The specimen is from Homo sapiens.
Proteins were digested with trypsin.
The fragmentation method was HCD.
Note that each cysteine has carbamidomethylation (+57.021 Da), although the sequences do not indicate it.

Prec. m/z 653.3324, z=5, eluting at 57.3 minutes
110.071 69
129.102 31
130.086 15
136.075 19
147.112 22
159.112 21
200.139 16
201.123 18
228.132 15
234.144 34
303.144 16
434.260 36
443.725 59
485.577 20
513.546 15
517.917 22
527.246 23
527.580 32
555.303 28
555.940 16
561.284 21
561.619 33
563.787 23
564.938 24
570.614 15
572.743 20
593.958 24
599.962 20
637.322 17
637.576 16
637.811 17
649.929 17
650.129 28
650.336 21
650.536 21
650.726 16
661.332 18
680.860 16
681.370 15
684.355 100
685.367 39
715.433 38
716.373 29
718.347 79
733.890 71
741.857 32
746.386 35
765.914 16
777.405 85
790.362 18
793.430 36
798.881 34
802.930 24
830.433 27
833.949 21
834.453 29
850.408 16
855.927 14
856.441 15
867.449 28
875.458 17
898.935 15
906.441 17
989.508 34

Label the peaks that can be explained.
- imm. H, 110.071
- y1-H2O, 129.102
- y1-NH3, 130.086
- imm. Y, 136.075
- y1, 147.112
- internal-LN-CO, 200.139
- internal-LS, 201.123
- internal-LN, 228.132
- y2, 234.144
- b2-NH3, 303.144
- y4, 434.260
- y10++, 563.787
- b14+++, 570.614
- b9++, 572.743
- p-NH3^5, 649.929
- p-NH3^5 isotope, 650.129
- y13++, 684.355
- y7, 715.433
- b6, 718.347
- y14++, 733.890
- b12++, 741.857
- y15++, 777.405
- b13-NH3++, 790.362
- b13++, 798.881
- y16++, 833.949
- y16++ isotope, 834.453
- y8, 875.458
- b15++, 898.935
- y9, 989.508

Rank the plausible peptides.
  YRPSVDCHEKPLNLSVGALHNCPAISLSK [near certain]